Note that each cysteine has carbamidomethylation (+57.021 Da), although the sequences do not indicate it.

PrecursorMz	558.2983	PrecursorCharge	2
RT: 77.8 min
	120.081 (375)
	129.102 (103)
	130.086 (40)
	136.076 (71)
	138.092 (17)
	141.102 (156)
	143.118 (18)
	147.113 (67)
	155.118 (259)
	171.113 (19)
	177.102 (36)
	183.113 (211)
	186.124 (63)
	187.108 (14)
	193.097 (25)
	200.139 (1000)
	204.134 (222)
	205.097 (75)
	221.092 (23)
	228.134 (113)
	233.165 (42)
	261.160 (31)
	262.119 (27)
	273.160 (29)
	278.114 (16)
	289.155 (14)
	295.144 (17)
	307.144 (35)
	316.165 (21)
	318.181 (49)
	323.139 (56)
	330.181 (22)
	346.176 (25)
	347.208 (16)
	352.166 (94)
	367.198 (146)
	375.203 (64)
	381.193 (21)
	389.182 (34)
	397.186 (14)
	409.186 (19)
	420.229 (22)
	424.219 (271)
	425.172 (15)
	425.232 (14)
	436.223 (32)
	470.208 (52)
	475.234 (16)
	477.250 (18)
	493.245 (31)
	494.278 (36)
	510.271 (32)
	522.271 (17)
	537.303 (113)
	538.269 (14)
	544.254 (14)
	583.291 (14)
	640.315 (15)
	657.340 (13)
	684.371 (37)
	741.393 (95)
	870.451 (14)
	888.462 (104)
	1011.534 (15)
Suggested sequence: NIFGFLGYGK
Confidence: 99%
PTMs: none; Elemental formula: C55H78N12O13; Calculated monoisotopic mass: 1114.5811 Da; Error: +0.8 ppm; Explained intensity: 72%; Backbone bonds with an ion: 8 of 9; Protein match: Outer membrane protein beta-barrel domain-containing protein (TDE_2508, Q73JV3); Location: 55-64; Organism: Treponema denticola; Order taken from the database: N1-I2
Peak annotations: {"immonium F": 120.081, "y1-18": 129.102, "y1-17": 130.086, "immonium Y": 136.076, "internal-LG-28": 143.118, "y1": 147.113, "internal-LG": 171.113, "internal-FG-28": 177.102, "y2-18": 186.124, "y2-17": 187.108, "internal-GY-28": 193.097, "a2": 200.139, "y2": 204.134, "internal-FG": 205.097, "internal-GY": 221.092, "b2": 228.134, "internal-IF-28": 233.165, "internal-IF": 261.160, "internal-GYG": 278.114, "internal-IFG": 318.181, "a3": 347.208, "internal-FGF": 352.166, "y3": 367.198, "b3": 375.203, "y4": 424.219, "y8-17(2+)": 436.223, "y5": 537.303, "y6": 684.371, "y7": 741.393, "y8": 888.462}

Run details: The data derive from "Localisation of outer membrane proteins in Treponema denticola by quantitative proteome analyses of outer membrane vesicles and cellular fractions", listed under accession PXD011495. Species sampled: Treponema denticola ATCC 35405. The protease used was trypsin. The instrument was Q Exactive, and the fragmentation method was HCD.